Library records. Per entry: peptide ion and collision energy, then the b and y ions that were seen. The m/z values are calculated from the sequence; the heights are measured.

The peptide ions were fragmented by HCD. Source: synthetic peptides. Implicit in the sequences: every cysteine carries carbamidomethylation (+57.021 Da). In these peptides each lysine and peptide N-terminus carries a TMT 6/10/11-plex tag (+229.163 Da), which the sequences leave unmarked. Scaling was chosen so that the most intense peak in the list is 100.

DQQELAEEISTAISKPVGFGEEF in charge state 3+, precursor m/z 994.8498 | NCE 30
166.086   2 = y1
295.129   2 = y2
345.197   2 = b1
481.193   1 = y4
601.314   1 = b3
628.261   2 = y5
685.283   6 = y6
730.357   5 = b4
843.441   8 = b5
881.404   45 = y8
914.478   7 = b6
1051.573   100 = b15++
1149.633   15 = b17++
1172.563   11 = b8
1178.144   4 = b18++
1238.662   6 = y9
1251.678   5 = b19++
1285.647   3 = b9
1325.694   10 = y10
1344.710   2 = b21++
1438.778   5 = y11

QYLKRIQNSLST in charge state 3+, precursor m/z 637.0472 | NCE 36
120.066   38 = y1
207.098   38 = y2
358.229   31 = b1
496.321   31 = b4++
574.371   15 = b5++
630.913   15 = b6++
634.376   8 = b3
694.943   15 = b7++
751.964   38 = b8++
776.456   23 = y11++
795.480   100 = b9++
852.022   38 = b10++
895.538   23 = b11++

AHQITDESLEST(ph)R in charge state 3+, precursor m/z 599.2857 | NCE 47
175.119   19 = y1
219.637   19 = b2++
283.666   42 = b3++
301.207   58 = b1
340.208   3 = b4++
438.266   100 = b2
448.245   3 = b6++
566.325   26 = b3
679.409   1 = b4
895.484   1 = b6

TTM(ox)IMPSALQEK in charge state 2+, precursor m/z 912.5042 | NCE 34
331.218   35 = b1
376.276   62 = y1
432.266   42 = b2
501.295   1 = y7++
505.318   37 = y2
579.301   28 = b3
633.377   36 = y3
692.385   19 = b4
746.461   23 = y4
817.498   17 = y5
823.426   15 = b5
904.530   13 = y6
1001.583   100 = y7
1007.510   2 = b7
1078.547   3 = b8
1132.623   30 = y8
1191.631   2 = b9
1245.707   10 = y9